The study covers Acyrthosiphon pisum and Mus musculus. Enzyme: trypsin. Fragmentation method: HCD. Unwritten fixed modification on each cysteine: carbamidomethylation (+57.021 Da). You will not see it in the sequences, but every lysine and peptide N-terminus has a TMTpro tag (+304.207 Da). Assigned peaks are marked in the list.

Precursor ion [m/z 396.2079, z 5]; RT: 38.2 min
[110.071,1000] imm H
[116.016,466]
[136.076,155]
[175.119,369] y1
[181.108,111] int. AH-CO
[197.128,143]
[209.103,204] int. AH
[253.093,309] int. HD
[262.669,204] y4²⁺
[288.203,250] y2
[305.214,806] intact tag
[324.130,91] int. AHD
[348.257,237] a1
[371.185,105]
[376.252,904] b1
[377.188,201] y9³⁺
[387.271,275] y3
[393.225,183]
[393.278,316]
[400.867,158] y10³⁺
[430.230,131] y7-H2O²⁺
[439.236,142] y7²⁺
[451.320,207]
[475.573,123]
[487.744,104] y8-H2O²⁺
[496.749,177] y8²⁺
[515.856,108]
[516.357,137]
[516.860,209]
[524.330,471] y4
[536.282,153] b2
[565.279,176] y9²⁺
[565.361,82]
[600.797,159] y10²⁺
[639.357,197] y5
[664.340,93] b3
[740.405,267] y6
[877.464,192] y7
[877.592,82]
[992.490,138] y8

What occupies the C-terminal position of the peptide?
R, arginine.

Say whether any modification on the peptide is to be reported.
No reportable modification.

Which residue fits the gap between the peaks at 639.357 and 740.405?
That is a gap of 101.048, so it matches threonine (T) (residue mass 101.048).

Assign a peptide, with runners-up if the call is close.
- ACQIAHDHTDHVIR (almost certain)